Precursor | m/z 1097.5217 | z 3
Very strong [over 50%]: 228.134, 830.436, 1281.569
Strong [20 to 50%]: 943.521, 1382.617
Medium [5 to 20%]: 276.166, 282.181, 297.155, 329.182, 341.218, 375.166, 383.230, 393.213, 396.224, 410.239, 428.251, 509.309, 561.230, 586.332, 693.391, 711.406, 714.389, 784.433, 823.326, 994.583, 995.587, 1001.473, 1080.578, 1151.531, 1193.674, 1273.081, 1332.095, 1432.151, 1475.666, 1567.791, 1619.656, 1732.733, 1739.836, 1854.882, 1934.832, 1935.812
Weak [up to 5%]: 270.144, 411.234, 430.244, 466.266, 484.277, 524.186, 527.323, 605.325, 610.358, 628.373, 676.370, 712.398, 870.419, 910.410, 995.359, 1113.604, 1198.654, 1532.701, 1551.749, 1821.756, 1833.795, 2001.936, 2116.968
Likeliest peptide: LNLSVTTPYNADFDGDEMNLHLPQSLETR
Assignment confidence: confident
Could also be: none
Modifications: none
Monoisotopic mass: 3289.5561 Da
Precursor mass error: -3.9 ppm
Explained intensity: 73%
Bond coverage: 18 of 28
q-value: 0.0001
Taxon: Mus musculus
Ions assigned:
228.134 b2
276.166 y2
329.182 int(QSL)
341.218 b3
375.166 int(PYN)
410.239 b4-H2O
428.251 b4
509.309 b5-H2O
527.323 b5
561.230 int(PYNAD)
605.325 y5
610.358 b6-H2O
628.373 b6
711.406 b7-H2O
712.398 b7-NH3
830.436 y7
870.419 y15^2+
943.521 y8
1001.473 y17^2+
1080.578 y9
1151.531 y20^2+
1193.674 y10
1273.081 y22-NH3^2+
1281.569 y22^2+
1332.095 y23^2+
1382.617 y24^2+
1432.151 y25^2+
1475.666 y26^2+
1551.749 b14
1567.791 y13
1739.836 y15
1854.882 y16
2001.936 y17
2116.968 y18

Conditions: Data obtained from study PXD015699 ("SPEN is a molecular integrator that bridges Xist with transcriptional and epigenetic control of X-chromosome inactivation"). The specimen is from Mus musculus. Recorded for this sample: material: nuclear extract; extract: GFP-trap immunoprecipitate. For digestion, trypsin was used. Acquisition details: instrument Q Exactive HF-X, fragmentation HCD.